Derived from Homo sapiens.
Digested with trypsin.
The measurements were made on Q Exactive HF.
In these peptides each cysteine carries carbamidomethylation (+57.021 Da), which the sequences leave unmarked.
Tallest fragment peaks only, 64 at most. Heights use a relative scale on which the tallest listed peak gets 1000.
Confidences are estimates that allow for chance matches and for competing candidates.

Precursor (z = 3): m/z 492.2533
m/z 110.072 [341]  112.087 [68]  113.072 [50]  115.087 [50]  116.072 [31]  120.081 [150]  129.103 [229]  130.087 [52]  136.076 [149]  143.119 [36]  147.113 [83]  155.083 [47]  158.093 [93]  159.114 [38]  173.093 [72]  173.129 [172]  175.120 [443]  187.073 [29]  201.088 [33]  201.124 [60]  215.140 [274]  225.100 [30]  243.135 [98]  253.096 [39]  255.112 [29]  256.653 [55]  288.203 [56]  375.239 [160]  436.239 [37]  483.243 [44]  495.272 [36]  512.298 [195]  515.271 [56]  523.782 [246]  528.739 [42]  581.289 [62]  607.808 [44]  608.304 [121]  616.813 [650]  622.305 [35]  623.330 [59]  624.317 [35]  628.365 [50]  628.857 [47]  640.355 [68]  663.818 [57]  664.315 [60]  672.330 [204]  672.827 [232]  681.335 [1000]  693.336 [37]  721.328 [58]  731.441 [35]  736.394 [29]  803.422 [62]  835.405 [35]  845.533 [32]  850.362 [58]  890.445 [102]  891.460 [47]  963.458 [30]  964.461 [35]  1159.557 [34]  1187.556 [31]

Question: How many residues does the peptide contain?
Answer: 12 amino acid residues.

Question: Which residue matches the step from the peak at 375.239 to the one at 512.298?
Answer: gap=137.059; residue=histidine (H); residue mass=137.059

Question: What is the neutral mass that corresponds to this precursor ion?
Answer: Evaluating 3 × (m/z − 1.00728) gives 1473.738 Da.

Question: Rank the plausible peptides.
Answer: IEADRSYQHSLR 99%

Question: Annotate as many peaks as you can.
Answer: y1 +R = 175.120; y2 +L = 288.203; y3 +S = 375.239; y4 +H = 512.298; y4^2+ = 256.653; y5 +Q = 640.355; y6 +Y = 803.422; y7 +S = 890.445; y8^2+ +R = 523.782; y9^2+ +D = 581.289; y10^2+ +A = 616.813; y11^2+ +E = 681.335; b2 +IE = 243.135; b6 = 672.330; b7 +Y = 835.405; b8 +Q = 963.458; b10 +HS = 1187.556; y1-NH3 = 158.093; y4-NH3 = 495.272; y5-NH3 = 623.330; y8-NH3^2+ = 515.271; y10-H2O^2+ = 607.808; y10-NH3^2+ = 608.304; y11-NH3^2+ = 672.827; a2 = 215.140; a10 = 1159.557; int(EA-CO) = 173.093; int(SL-CO) = 173.129; int(AD) = 187.073; int(EA) = 201.088; int(SL) = 201.124; int(HS) = 225.100; imm(H) = 110.072; imm(R-NH3) = 112.087; imm(Y) = 136.076; b8 iso1 = 964.461

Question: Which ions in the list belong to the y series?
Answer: y1, y2, y3, y4, y5, y6, y7, y8, y9, y10 and y11.

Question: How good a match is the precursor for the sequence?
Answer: We calculate m/z 492.2514, so the error is +3.8 ppm.